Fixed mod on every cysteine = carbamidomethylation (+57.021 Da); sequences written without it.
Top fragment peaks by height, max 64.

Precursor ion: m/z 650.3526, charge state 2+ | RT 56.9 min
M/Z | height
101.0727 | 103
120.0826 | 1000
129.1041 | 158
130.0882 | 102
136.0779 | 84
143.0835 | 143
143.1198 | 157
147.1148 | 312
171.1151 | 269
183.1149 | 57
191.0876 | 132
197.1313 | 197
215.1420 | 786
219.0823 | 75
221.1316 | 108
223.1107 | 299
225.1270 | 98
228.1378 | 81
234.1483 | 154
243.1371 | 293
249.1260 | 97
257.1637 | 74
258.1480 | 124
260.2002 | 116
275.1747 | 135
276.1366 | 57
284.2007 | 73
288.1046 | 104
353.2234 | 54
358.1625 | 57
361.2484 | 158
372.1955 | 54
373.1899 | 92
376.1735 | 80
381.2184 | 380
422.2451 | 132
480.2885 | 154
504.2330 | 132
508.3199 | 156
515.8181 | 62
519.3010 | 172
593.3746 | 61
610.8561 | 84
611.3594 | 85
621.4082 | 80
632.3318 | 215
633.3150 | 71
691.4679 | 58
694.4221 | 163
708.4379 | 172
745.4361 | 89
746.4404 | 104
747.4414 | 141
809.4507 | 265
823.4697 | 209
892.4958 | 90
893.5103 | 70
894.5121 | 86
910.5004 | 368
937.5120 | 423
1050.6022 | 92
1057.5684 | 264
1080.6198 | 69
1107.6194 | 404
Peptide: ELFTDTLVFSK
Confidence: 99%
Elemental formula: C61H94N12O19 | Calculated monoisotopic mass: 1298.6758 Da | Mass error: +11.4 ppm | Intensity explained: 46% | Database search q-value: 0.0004 | Source protein: DUF1801 domain-containing protein (RAK27_12260, A0AAW9JSD4) | Protein positions: 89-99
Assignments: 120.0826: immonium F | 129.1041: y1-18 | 130.0882: y1-17 | 147.1148: y1 | 215.1420: a2 | 221.1316: int FT-28 | 225.1270: b2-18 | 234.1483: y2 | 243.1371: b2 | 249.1260: int FT | 372.1955: b3-18 | 381.2184: y3 | 480.2885: y4 | 593.3746: y5 | 694.4221: y6 | 809.4507: y7 | 892.4958: y8-18 | 910.5004: y8 | 1057.5684: y9

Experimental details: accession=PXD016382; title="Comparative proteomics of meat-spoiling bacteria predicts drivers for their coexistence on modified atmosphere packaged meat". Sample conditions: material: bacterial cells; medium: meat simulation medium; time: exponential growth phase. Peptides were generated by digestion with trypsin. Instrument and fragmentation method: Q Exactive HF-X, HCD.